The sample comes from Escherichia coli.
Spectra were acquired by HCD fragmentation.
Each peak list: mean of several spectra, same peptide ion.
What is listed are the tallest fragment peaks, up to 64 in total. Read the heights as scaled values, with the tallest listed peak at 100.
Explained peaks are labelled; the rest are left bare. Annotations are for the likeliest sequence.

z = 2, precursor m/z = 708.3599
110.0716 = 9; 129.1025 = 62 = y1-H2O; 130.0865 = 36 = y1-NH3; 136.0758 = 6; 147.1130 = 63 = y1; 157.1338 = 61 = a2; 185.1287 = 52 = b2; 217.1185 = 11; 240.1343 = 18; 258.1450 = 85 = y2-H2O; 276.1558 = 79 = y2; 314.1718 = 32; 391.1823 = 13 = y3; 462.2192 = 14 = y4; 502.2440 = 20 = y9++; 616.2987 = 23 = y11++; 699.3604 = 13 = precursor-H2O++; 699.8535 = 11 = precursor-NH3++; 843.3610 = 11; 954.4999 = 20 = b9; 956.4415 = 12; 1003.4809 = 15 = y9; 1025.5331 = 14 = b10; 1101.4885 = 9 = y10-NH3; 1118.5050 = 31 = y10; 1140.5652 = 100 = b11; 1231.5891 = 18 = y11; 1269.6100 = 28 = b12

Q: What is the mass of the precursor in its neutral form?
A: Subtract 1.00728 from the m/z and multiply the result by 2: 1414.705 Da.

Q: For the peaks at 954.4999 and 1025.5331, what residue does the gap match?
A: The spacing comes out at 71.0332. That corresponds to alanine (A), residue mass 71.0371.

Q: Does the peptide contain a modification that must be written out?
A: None.

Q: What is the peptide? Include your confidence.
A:
#1 ALIDAARNEADEK	0.99